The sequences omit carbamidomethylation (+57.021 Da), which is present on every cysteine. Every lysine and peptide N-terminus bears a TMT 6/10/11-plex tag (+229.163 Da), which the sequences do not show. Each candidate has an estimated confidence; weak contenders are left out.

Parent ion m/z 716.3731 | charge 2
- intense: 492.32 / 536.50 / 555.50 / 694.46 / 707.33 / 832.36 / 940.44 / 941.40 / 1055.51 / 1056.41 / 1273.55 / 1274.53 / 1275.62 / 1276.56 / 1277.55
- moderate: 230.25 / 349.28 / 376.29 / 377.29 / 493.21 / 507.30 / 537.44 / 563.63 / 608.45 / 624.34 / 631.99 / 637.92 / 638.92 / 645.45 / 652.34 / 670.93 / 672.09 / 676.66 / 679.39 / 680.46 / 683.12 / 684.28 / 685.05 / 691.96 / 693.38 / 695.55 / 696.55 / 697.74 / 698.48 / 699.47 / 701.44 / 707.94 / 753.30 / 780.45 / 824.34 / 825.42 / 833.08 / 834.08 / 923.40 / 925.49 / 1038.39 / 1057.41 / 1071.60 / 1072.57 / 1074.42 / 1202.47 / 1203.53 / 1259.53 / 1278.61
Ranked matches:
#1 FDCTATMK: 0.99
Modifications: only the fixed ones
Chemical formula: C56[13C]8H104N12[15N]2O18S2
Precursor mass error: +0.9 ppm
Matched intensity: 36%
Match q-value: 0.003
Protein: Pyruvate carboxylase, mitochondrial (PC, P11498)
Observed mass: 1430.732 Da
Cleavage: one end was not made by the enzyme
Residues whose order the peaks leave open: none
Peaks accounted for:
ion	m/z
b(2)	492.32
y(6)	940.44
precursor-H2O(2+)	707.33
y(7)	1055.51
y(6) isotope	941.40
y(1)	376.29
y(3)	608.45
y(5)	780.45
y(4)	679.39
y(2)	507.30
b(5)	824.34
b(6)	925.49
b(3)	652.34
b(7)-H2O or y(7)-NH3	1038.39
b(4)	753.30
b(2) isotope	493.21
a(1)	349.28
y(6)-NH3	923.40
b(5) isotope	825.42
a(3)	624.34

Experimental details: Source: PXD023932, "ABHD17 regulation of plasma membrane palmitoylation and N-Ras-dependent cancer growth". Species sampled: Homo sapiens. Experimental condition: strain: OCI-AML3; material: cells. The proteins underwent trypsin digestion. Which fragmentation method? CID. MS2 resolution: low (0.5 m/z tolerance).